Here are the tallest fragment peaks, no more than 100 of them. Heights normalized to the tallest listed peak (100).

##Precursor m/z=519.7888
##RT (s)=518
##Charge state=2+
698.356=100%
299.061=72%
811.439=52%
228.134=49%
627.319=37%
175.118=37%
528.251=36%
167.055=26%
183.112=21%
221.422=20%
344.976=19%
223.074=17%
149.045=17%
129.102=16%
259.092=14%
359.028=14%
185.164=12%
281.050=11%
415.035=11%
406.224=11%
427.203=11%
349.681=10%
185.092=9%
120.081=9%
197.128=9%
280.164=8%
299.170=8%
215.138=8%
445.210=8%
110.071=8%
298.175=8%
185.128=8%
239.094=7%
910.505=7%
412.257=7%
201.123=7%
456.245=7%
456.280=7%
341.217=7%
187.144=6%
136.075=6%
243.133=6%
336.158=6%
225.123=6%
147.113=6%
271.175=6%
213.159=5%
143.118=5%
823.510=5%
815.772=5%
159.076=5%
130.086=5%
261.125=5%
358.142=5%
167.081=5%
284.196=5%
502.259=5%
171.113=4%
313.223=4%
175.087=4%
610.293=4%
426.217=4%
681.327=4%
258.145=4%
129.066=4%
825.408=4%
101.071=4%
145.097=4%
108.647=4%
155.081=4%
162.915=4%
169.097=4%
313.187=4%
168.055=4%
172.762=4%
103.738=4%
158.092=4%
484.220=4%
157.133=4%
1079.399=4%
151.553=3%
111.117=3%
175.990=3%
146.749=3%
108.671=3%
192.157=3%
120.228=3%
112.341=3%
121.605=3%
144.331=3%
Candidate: GAVIAVTHDR (confidence 0.50); alternatively GAVLAVTHDR (confidence 0.50)
The sequence fits with Ile and with Leu.
Precursor neutral mass: 1037.563 Da
Peaks accounted for for the leading candidate: 101.071 [a_2]; 110.071 [H immonium]; 129.066 [b_2]; 143.118 [int AV-CO]; 157.133 [int IA-CO]; 158.092 [y_1-NH3]; 171.113 [int AV]; 175.118 [y_1]; 183.112 [int VT-H2O]; 185.128 [int IA]; 185.164 [int VI-CO]; 201.123 [int VT]; 213.159 [int VI]; 228.134 [b_3]; 284.196 [int AVI]; 313.223 [a_4]; 341.217 [b_4]; 349.681 [y_6^2]; 406.224 [y_7^2]; 412.257 [b_5]; 427.203 [y_3]; 528.251 [y_4]; 610.293 [y_5-NH3]; 627.319 [y_5]; 681.327 [y_6-NH3]; 698.356 [y_6]; 811.439 [y_7]; 910.505 [y_8]

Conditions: The protease here was trypsin.